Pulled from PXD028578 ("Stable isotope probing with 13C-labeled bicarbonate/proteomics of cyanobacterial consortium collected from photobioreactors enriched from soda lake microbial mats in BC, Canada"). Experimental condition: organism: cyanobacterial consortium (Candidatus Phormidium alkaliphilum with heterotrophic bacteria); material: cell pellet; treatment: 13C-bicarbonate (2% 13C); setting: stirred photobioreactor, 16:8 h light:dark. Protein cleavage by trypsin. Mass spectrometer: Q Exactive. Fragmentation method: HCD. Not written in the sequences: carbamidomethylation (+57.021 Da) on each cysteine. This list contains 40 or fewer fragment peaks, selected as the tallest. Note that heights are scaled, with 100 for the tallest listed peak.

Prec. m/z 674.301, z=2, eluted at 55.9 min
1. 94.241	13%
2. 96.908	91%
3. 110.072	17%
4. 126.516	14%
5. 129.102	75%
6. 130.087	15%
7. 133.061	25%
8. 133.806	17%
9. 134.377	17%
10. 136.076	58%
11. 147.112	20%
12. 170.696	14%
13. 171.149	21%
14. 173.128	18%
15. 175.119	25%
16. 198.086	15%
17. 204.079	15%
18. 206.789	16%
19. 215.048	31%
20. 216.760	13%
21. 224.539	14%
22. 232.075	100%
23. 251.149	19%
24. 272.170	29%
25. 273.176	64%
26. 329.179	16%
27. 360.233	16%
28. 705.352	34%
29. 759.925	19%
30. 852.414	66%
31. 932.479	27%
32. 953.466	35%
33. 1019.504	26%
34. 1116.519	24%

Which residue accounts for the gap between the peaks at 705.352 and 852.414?
It works out to 147.062, which fits phenylalanine (F) (residue mass 147.068).

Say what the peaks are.
* 147.112 = y(1)+ +K
* 360.233 = y(3)+ +GR
* 705.352 = y(6)+ +TED
* 852.414 = y(7)+ +F
* 953.466 = y(8)+ +T
* 1116.519 = y(9)+ +Y
* 232.075 = b(2)+ +AC
* 129.102 = y(1)-H2O+
* 130.087 = y(1)-NH3+
* 204.079 = a(2)+
* 136.076 = imm(Y)

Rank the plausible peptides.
{"ACYTFTEDGRK": "high"}

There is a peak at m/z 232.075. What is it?
You are looking at b(2)+ at m/z 232.075, which corresponds to the first 2 residues (AC), charge 1+.

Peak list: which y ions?
y1, y3, y6, y7, y8 and y9.